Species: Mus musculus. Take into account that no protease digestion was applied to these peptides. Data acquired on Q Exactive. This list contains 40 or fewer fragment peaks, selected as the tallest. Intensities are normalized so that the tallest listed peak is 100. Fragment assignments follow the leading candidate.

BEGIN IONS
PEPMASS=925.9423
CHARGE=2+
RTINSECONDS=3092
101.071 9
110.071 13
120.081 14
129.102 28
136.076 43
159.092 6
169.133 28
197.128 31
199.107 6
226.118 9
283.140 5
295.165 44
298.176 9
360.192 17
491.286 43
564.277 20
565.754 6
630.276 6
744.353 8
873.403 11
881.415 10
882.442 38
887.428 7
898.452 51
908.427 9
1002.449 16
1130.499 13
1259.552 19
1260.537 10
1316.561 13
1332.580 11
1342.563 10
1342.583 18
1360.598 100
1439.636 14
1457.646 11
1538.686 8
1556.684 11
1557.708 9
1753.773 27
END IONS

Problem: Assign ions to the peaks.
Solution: {"295.165": "y2 +YL", "491.286": "y4 +PV", "744.353": "b7", "873.403": "b8 +E", "1002.449": "b9 +E", "1130.499": "b11 +GA", "565.754": "b11++", "1259.552": "b12 +E", "630.276": "b12++", "1360.598": "b13 +T", "1457.646": "b14 +P", "1342.583": "b13-H2O", "1439.636": "b14-H2O", "1538.686": "b15-H2O", "169.133": "int(PV-CO)", "197.128": "int(PV)", "199.107": "int(TP)", "298.176": "int(TPV)", "360.192": "int(PVY)", "101.071": "Q immonium", "136.076": "Y immonium"}

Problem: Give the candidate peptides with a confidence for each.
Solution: {"DQGSRTVEEGAETPVYL": "confident"}